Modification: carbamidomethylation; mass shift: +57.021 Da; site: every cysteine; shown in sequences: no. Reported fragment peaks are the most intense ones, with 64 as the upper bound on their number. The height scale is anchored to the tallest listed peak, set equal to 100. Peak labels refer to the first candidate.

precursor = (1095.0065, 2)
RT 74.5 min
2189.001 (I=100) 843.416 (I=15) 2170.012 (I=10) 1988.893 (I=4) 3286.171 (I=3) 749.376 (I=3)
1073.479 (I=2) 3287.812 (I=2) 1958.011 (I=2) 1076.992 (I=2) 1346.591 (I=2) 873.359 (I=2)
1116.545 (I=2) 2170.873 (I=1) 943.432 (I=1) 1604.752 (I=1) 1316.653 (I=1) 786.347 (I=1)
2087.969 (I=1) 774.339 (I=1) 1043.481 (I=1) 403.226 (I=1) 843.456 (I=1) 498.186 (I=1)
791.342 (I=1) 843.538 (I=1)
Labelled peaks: 403.226 (y3 +VER), 843.416 (y7), 1116.545 (y9 +CI), 1316.653 (y11 +SL), 1988.893 (y17), 786.347 (b7), 873.359 (b8 +S), 1073.479 (b10 +SL), 1346.591 (b12 +CI), 2189.001 (parent)
Candidate: SLSSM[+15.9949]TYSSLCIPDDIVER (90%)
Modifications: oxidation on M5 | Molecular formula: C91H149N23O35S2 | Calculated mass: 2188.0028 Da | Share of listed intensity explained: 79% | Bond coverage: 6 of 18

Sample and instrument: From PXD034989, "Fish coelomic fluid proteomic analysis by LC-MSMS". The proteins were cleaved with trypsin. Acquisition was done on timsTOF Pro.